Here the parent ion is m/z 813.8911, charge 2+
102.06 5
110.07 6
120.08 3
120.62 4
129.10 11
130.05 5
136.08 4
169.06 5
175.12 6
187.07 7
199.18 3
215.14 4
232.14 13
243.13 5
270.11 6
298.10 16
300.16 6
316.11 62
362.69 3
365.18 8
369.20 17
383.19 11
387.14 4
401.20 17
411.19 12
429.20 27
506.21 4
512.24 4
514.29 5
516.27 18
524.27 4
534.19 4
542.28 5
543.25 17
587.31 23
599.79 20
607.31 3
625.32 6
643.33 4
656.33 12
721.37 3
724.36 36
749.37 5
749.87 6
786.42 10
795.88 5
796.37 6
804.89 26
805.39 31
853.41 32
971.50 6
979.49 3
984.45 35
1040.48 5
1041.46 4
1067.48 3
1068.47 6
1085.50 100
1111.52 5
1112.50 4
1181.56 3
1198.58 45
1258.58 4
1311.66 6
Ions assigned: {"175.12": "y1+ +R", "232.14": "y2+ +G", "369.20": "y3+ +H", "516.27": "y4+ +F", "587.31": "y5+ +A", "724.36": "y6+ +H", "853.41": "y7+ +E", "984.45": "y8+ +M", "1085.50": "y9+ +T", "543.25": "y9++", "1198.58": "y10+ +I", "599.79": "y10++", "1311.66": "y11+ +I", "749.37": "y13++ +GE", "187.07": "b2+ +EG", "316.11": "b3+ +E", "429.20": "b4+ +I", "542.28": "b5+ +I", "643.33": "b6+ +T", "1040.48": "b9+ +MEH", "1258.58": "b11+ +AF", "1067.48": "y9-H2O+", "1068.47": "y9-NH3+", "1181.56": "y10-NH3+", "169.06": "b2-H2O+", "298.10": "b3-H2O+", "411.19": "b4-H2O+", "524.27": "b5-H2O+", "625.32": "b6-H2O+", "102.06": "a1+", "401.20": "a4+", "514.29": "a5+", "804.89": "precursor-H2O++", "215.14": "internal-IT", "243.13": "internal-EI", "300.16": "internal-GEI", "110.07": "imm H", "120.08": "imm F", "749.87": "y13++ isotope", "805.39": "precursor-H2O++ isotope"}
Leading candidate: EGEIITMEHAFHGR
Estimated probability: 99%
Monoisotopic mass: 1625.7620 Da; Precursor mass error: +3.5 ppm; Matched intensity: 83%; Source protein: Acetylornithine aminotransferase (argD, Q6LY90); Species: Methanococcus maripaludis; Residues the ladder does not order: none

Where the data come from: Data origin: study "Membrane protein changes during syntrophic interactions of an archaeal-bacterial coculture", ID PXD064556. The study's record names Nitratidesulfovibrio vulgaris str. Hildenborough and Methanococcus maripaludis S2. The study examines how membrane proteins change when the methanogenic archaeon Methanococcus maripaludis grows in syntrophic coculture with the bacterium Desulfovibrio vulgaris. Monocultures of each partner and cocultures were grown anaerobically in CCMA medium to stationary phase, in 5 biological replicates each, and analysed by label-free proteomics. Experimental condition: treatment: monoculture; material: whole cells; medium: CCMA medium, anaerobic, 37 °C; time: stationary phase. Cleavage enzyme: trypsin. MS instrument: Orbitrap Exploris 480 | fragmentation: HCD.